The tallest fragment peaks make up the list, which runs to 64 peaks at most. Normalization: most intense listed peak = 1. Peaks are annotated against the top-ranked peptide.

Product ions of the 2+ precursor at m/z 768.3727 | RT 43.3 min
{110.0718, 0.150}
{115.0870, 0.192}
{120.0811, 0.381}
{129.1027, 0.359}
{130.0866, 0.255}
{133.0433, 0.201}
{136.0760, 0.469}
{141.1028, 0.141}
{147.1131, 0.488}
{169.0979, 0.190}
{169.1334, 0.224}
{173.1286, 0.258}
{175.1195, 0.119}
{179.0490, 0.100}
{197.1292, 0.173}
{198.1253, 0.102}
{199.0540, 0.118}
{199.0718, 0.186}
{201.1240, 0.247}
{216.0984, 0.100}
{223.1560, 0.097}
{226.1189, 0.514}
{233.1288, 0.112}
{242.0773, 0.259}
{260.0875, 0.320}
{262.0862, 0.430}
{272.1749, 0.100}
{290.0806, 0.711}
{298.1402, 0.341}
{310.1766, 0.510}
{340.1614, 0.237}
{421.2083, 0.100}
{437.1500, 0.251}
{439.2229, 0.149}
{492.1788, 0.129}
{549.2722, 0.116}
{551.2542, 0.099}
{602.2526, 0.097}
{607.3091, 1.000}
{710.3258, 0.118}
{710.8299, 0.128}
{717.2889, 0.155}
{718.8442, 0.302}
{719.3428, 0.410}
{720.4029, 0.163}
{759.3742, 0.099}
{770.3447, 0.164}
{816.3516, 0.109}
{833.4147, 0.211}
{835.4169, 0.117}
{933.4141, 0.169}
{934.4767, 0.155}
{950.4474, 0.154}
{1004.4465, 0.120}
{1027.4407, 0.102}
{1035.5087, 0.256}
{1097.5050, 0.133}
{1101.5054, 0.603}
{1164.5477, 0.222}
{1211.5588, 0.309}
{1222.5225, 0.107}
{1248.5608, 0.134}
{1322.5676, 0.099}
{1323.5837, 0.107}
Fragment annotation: y1 = 147.1131 | y2 = 310.1766 | y5 = 607.3091 | y6 = 720.4029 | y7 = 835.4169 | y8 = 950.4474 | y10 = 1211.5588 | y12++ = 718.8442 | b2 = 197.1292 | b4 = 439.2229 | b7 = 816.3516 | y1-H2O = 129.1027 | y1-NH3 = 130.0866 | y3-H2O = 421.2083 | y8-NH3 = 933.4141 | y12-NH3++ = 710.3258 | a2 = 169.1334 | precursor-H2O++ = 759.3742 | PAE internal = 298.1402 | PQN internal = 340.1614 | PQNFDD internal = 717.2889 | immonium F = 120.0811 | immonium Y = 136.0760 | y12-NH3++ isotope = 710.8299 | y12++ isotope = 719.3428
Suggested sequence: VPQNFDDIPAEYK
Match confidence: 99%
Modifications: none
Elemental formula: C70H102N16O23
Theoretical neutral mass: 1534.7304 Da
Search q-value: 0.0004
Precursor neutral mass: 1534.731 Da
Stretches of unproven order: P9-E11

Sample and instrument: The digesting enzyme was trypsin. Fragmentation type: HCD.